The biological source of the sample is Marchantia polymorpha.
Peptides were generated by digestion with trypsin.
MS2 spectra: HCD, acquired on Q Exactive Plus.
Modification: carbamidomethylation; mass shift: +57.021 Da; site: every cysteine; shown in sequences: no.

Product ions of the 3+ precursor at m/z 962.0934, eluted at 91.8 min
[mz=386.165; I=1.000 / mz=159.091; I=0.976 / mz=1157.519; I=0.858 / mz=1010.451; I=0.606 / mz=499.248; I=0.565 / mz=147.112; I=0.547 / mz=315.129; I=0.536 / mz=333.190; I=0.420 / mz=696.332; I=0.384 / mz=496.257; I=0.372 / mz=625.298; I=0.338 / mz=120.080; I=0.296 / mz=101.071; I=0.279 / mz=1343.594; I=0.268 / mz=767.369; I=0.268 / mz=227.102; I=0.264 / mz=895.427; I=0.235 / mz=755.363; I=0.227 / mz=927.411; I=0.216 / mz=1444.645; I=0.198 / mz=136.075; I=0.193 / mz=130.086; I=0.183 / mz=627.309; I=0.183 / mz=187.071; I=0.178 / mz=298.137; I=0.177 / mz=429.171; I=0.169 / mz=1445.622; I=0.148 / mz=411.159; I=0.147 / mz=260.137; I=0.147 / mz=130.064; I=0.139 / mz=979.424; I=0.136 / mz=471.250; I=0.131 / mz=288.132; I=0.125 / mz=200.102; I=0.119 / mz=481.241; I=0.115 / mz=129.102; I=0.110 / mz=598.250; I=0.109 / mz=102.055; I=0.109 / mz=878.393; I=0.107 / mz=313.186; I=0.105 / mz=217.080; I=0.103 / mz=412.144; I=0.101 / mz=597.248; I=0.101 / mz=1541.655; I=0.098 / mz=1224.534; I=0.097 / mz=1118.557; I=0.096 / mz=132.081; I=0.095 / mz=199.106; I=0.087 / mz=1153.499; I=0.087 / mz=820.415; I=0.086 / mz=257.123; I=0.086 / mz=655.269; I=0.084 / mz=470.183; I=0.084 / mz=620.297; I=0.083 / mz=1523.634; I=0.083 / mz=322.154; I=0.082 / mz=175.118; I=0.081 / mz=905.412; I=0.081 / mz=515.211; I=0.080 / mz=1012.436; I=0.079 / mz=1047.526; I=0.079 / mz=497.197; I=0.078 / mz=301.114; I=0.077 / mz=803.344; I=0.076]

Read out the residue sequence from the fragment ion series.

Precursor: m/z 962.0934; charge: 3+; neutral mass: 2883.258 Da.

y ions read from the C-terminal end; the starting point is water plus a proton (19.018):
y1 147.112: +128.094 = K
y2 333.190: +186.078 = W
y3 496.257: +163.067 = Y
y4 625.298: +129.041 = E
y5 696.332: +71.034 = A
y6 767.369: +71.037 = A
y7 895.427: +128.058 = Q
y8 1010.451: +115.024 = D
y9 1157.519: +147.068 = F
y10 1343.594: +186.075 = W
y11 1444.645: +101.051 = T
Delta (MH+ - last y): 1439.62 = a gap, not read here

b-ion ladder, read starting at the N-terminus, from a single proton (1.007):
b(n) 187.071: +186.064 = a gap (could be W, or A + D, or E + G, in either order)
b(n) 315.129: +128.058 = Q
b(n) 386.165: +71.036 = A
b(n) 499.248: +113.083 = L/I
b(n) 627.309: +128.061 = Q
b(n) 755.363: +128.054 = Q
b(n) 927.411: +172.048 = a gap (could be D + G, in either order)
b(n) 1153.499: +226.088 = a gap (could be E + P, in either order)
b(n) 1224.534: +71.035 = A
b(n) 1541.655: +317.121 = a gap (could be M + W, in either order)

Across the two ladders, b 1224.534 to the complement of y 1444.645: 216.09 = a gap (could be D + T, or E + S, in either order)

Reading, N- to C-terminus: (186.064 Da)QALQQ(172.048 Da)(226.088 Da)A(216.09 Da)TWFDQAAEYWK (unresolved stretches are given as masses). I and L are not distinguished.

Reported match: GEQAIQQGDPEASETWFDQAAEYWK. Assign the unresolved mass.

The gap of 186.064 is GE, calculated 186.064.
The gap of 172.048 is GD, calculated 172.048.
The gap of 226.088 is PE, calculated 226.095.
The gap of 216.09 is SE, calculated 216.075.
Its calculated mass is 2883.262 Da, and the precursor gives 2883.258.

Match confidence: almost certain
Ions assigned: [(386.165, "b4"), (159.091, "imm W"), (1157.519, "y9"), (1010.451, "y8"), (499.248, "b5"), (147.112, "y1"), (315.129, "b3"), (333.190, "y2"), (696.332, "y5"), (496.257, "y3"), (625.298, "y4"), (120.080, "imm F"), (101.071, "imm Q"), (1343.594, "y10"), (767.369, "y6"), (227.102, "int. PE"), (895.427, "y7"), (755.363, "b7"), (927.411, "b9"), (1444.645, "y11"), (136.075, "imm Y"), (130.086, "y1-NH3"), (627.309, "b6"), (187.071, "b2"), (298.137, "int. PEA"), (429.171, "int. QQGD"), (260.137, "int. TW-CO"), (979.424, "y16^2"), (471.250, "a5"), (288.132, "int. TW"), (200.102, "int. QA"), (481.241, "b5-H2O"), (129.102, "y1-H2O"), (102.055, "imm E"), (878.393, "y7-NH3"), (313.186, "int. QAI"), (217.080, "int. SE"), (1541.655, "b15"), (1224.534, "b12"), (199.106, "int. PE-CO"), (1153.499, "b11"), (257.123, "int. QQ"), (301.114, "int. QGD")]